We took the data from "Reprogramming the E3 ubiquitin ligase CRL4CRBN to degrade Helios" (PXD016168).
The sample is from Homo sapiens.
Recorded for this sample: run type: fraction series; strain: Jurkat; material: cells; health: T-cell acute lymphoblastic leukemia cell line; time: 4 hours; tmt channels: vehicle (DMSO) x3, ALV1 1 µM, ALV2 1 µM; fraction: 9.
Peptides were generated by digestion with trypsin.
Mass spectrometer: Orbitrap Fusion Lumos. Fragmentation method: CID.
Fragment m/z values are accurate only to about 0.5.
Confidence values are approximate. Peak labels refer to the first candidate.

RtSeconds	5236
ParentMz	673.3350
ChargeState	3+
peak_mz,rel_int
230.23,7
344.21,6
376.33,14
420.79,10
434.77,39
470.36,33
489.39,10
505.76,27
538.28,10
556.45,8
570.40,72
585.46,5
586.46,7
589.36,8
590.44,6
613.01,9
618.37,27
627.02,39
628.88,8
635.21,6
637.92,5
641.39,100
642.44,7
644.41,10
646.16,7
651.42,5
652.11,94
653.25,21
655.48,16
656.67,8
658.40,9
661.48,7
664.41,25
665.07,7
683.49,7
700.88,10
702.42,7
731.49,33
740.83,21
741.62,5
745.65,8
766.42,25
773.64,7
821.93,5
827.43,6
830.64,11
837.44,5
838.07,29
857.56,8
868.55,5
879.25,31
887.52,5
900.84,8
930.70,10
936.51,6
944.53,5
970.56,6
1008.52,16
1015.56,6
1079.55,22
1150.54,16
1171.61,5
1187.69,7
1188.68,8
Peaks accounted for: 434.77: b5++; 470.36: b6++; 489.39: b2; 505.76: b7++; 538.28: y4; 570.40: b8++; 618.37: b3; 627.02: b9++; 644.41: y11++; 683.49: b10++; 700.88: y12++; 731.49: b4; 740.83: b11++; 766.42: y6; 868.55: b5; 879.25: b13++; 1008.52: y8; 1079.55: y9; 1150.54: y10
Leading candidate: [+229.1629]-MQELHAAEILDM[+15.9949]ESR
Posterior probability: 99%
Other contenders: none
Mods: a TMT 6/10/11-plex tag on the N-terminus and oxidation on M12; Formula: C81[13C]4H141N22[15N]O29S2; Bonds covered: 11 of 14; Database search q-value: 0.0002; Protein match: A-kinase anchor protein 9 (AKAP9, Q99996); Location: 2831-2845; Organism: Homo sapiens; Residues the ladder does not order: M1-Q2, M12-E13, S14-R15